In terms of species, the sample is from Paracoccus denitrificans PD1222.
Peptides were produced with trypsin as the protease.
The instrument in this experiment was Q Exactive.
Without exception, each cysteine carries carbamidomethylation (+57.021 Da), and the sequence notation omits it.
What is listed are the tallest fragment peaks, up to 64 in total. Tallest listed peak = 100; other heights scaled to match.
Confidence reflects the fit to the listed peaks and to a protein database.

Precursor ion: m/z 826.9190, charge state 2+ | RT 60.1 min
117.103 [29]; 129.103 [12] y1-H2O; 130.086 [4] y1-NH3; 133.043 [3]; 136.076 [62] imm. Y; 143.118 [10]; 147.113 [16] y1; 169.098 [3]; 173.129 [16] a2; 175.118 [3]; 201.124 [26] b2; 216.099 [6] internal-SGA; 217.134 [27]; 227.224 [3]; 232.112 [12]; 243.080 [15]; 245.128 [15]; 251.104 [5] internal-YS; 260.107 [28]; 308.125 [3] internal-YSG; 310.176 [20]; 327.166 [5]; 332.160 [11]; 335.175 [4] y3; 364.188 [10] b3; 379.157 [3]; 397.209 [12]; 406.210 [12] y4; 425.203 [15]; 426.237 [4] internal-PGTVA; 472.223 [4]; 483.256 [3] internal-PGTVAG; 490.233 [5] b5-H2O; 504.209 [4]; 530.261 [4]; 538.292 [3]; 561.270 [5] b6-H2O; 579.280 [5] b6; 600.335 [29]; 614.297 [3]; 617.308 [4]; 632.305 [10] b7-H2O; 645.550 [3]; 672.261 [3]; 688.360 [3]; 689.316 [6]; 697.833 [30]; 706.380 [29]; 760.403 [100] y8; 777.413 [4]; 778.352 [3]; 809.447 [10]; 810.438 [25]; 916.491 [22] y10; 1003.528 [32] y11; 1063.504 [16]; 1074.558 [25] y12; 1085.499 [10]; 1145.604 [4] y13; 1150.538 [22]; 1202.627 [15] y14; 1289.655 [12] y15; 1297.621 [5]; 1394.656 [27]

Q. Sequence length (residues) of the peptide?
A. Peptide length = 18 residues.

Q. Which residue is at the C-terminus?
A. Lysine [K].

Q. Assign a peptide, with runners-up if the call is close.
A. SLYSGAASGVPGTVAGMK
Confidence: 0.99
Probably mixed in: VCPFSGDNAPAIDYK [z=2] - 260.11 b2 | 310.18 y2 | 425.20 y3 | 538.29 y4 | 706.38 y6 | 777.41 y7 | 1063.50 y10 | 1150.54 y11 | 1394.66 y13